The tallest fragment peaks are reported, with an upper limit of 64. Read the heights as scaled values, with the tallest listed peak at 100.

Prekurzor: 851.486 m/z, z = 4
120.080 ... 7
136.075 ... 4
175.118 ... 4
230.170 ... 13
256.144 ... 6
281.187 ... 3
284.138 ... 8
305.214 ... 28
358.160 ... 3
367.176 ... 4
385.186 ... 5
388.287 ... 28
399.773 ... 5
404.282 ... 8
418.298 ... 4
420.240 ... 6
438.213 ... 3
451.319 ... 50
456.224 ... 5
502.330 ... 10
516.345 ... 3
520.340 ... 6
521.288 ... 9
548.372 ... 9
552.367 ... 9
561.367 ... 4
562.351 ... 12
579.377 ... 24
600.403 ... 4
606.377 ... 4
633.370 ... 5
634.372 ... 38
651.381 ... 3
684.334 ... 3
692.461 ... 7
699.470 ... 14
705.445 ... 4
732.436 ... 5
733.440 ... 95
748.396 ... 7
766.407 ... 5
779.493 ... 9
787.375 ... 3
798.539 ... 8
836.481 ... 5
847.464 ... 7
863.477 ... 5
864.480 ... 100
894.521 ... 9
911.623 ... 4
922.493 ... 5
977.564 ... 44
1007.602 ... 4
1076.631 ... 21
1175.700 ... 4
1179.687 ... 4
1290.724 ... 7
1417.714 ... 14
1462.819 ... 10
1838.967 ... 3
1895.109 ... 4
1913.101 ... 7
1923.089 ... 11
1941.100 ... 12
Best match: [TMTpro]-DTLVMLVVDMSK[TMTpro]PWTALDSLQK[TMTpro]
Confidence: confident
Also possible: none found
Calculated monoisotopic mass: 3401.9124 Da; From protein: Cytoplasmic dynein 1 light intermediate chain 1 (Dync1li1, Q8R1Q8); Precursor neutral mass: 3401.915 Da; Stretches of unproven order: M10-S11, P13-W14, T15-A16
Peaks accounted for:
120.080 ... 7 n/a
136.075 ... 4 n/a
175.118 ... 4 n/a
230.170 ... 13 n/a
256.144 ... 6 int. PW-CO
281.187 ... 3 n/a
284.138 ... 8 int. PW
305.214 ... 28 tag ion
358.160 ... 3 n/a
367.176 ... 4 int. PWT-H2O
385.186 ... 5 int. PWT
388.287 ... 28 n/a
399.773 ... 5 n/a
404.282 ... 8 n/a
418.298 ... 4 n/a
420.240 ... 6 b1
438.213 ... 3 n/a
451.319 ... 50 y1
456.224 ... 5 int. PWTA
502.330 ... 10 int. SK[TMTpro]-H2O
516.345 ... 3 n/a
520.340 ... 6 int. SK[TMTpro]
521.288 ... 9 b2
548.372 ... 9 n/a
552.367 ... 9 n/a
561.367 ... 4 y2-H2O
562.351 ... 12 y2-NH3
579.377 ... 24 y2
600.403 ... 4 n/a
606.377 ... 4 a3
633.370 ... 5 int. MSK[TMTpro]-H2O
634.372 ... 38 b3
651.381 ... 3 int. MSK[TMTpro]
684.334 ... 3 int. PWTALD
692.461 ... 7 y3
699.470 ... 14 n/a
705.445 ... 4 a4
732.436 ... 5 n/a
733.440 ... 95 b4
748.396 ... 7 n/a
766.407 ... 5 int. DMSK[TMTpro]
779.493 ... 9 y4
787.375 ... 3 n/a
798.539 ... 8 n/a
836.481 ... 5 a5
847.464 ... 7 n/a
863.477 ... 5 n/a
864.480 ... 100 b5
894.521 ... 9 y5
911.623 ... 4 n/a
922.493 ... 5 n/a
977.564 ... 44 b6
1007.602 ... 4 y6
1076.631 ... 21 b7
1175.700 ... 4 b8
1179.687 ... 4 y8
1290.724 ... 7 b9
1417.714 ... 14 n/a
1462.819 ... 10 y10
1838.967 ... 3 n/a
1895.109 ... 4 y11
1913.101 ... 7 a12
1923.089 ... 11 b12-H2O
1941.100 ... 12 b12

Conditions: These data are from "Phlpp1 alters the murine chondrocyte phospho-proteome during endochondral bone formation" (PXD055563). Sample organism: Mus musculus. Recorded for this sample: material: chondrocytes; extract: total protein (unenriched); fraction: 11. For digestion, trypsin was used. Instrument | Orbitrap Fusion Lumos.